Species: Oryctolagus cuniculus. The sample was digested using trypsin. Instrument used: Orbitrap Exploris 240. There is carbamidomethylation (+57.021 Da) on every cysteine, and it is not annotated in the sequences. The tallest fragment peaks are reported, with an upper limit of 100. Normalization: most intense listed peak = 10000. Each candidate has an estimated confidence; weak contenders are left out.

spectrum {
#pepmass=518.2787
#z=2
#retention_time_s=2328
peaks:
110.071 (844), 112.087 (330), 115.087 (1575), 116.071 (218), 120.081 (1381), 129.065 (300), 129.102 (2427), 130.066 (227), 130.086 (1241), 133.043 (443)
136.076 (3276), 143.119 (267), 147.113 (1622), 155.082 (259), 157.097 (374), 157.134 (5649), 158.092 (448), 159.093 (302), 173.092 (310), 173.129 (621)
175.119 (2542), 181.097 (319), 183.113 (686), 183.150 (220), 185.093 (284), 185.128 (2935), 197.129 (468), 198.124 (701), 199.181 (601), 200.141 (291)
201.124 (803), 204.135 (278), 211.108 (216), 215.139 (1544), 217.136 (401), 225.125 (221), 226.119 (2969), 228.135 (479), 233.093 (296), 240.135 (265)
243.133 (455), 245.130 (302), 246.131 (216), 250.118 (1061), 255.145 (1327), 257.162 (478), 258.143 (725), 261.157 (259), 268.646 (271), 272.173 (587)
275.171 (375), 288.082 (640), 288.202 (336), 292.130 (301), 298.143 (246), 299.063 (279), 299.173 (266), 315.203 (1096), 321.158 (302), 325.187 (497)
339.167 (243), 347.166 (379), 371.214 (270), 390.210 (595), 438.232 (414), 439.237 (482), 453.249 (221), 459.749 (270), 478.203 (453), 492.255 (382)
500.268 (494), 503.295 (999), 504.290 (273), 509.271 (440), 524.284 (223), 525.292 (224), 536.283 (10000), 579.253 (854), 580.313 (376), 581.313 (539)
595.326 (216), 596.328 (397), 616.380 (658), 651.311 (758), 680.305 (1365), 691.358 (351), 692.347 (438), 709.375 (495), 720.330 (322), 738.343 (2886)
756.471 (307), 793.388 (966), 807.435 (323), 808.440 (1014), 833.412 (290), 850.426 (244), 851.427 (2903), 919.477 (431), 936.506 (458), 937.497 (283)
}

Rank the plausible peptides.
{"ALLSDPTYR": "confident"}

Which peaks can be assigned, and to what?
R-NH3 immonium = 112.087 | Y immonium = 136.076 | a2 = 157.134 | y1-NH3 = 158.092 | int LS-CO = 173.129 | y1 = 175.119 | int LS-H2O = 183.113 | b2 = 185.128 | int LS = 201.124 | y4++ = 268.646 | y2-NH3 = 321.158 | b5 = 500.268 | prec-H2O++ = 509.271 | y4 = 536.283 | y5 = 651.311 | y6-H2O = 720.330 | y6 = 738.343 | y7-H2O = 833.412 | y7 = 851.427

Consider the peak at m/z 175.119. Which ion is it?
The annotation at m/z 175.119 is y1, which stands for the last residue (R), charge 1+.

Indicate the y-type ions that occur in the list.
y1, y4, y5, y6 and y7.

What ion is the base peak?
The peak at m/z 536.283 comes from y4, that is, the last 4 residues (PTYR), charge 1+.